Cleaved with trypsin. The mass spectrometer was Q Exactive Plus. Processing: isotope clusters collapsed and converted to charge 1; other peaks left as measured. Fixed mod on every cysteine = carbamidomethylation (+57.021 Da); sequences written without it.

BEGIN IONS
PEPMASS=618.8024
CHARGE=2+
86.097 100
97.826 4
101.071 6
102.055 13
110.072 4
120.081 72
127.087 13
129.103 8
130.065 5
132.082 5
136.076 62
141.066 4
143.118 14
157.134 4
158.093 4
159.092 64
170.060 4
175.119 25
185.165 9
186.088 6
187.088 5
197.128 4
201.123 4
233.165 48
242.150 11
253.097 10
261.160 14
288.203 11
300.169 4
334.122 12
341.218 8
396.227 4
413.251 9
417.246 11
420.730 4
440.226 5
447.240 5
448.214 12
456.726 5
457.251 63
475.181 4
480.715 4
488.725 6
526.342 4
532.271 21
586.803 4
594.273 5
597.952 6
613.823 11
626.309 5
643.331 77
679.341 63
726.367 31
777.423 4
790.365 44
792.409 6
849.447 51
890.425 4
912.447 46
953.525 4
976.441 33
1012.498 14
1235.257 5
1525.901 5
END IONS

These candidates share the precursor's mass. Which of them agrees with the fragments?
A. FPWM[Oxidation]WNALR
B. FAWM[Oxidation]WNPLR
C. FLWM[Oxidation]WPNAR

Answer: C
Number of matched b and y ions: 2 for A, 2 for B and 9 for C.

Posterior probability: 0.99
Explained peaks:
mz,ion
86.097,imm L/I
120.081,imm F
158.093,y1-17
159.092,imm W
175.119,y1
186.088,internal NA
233.165,a2
261.160,b2
300.169,internal LW
334.122,internal WM[Oxidation]
440.226,y4-17
447.240,b3
456.726,y7-64^2
457.251,y4
488.725,y7^2
586.803,prec-64^2
594.273,b4
626.309,y5-17
643.331,y5
726.367,y6-64
790.365,y6
912.447,y7-64
976.441,y7